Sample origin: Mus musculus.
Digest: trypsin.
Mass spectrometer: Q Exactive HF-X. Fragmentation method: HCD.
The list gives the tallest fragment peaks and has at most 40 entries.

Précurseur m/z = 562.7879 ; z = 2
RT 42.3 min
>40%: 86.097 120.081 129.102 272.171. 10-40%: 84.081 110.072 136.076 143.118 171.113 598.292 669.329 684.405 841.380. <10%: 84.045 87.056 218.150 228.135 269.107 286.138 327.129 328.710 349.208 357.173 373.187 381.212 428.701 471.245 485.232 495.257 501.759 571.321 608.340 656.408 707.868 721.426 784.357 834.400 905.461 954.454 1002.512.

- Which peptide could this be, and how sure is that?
  GLLGDAPNDPR
Match confidence: confident, 99%

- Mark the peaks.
  86.097	Imm-L/I
87.056	Imm-N
143.118	a2
171.113	b2
272.171	y2
286.138	internal-LGD
327.129	internal-PND
357.173	internal-LGDA
598.292	y5
669.329	y6
784.357	y7
841.380	y8
954.454	y9

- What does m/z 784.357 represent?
  The peak at m/z 784.357 is y7: the last 7 residues (DAPNDPR), charge 1+.

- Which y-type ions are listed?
  y2, y5, y6, y7, y8 and y9.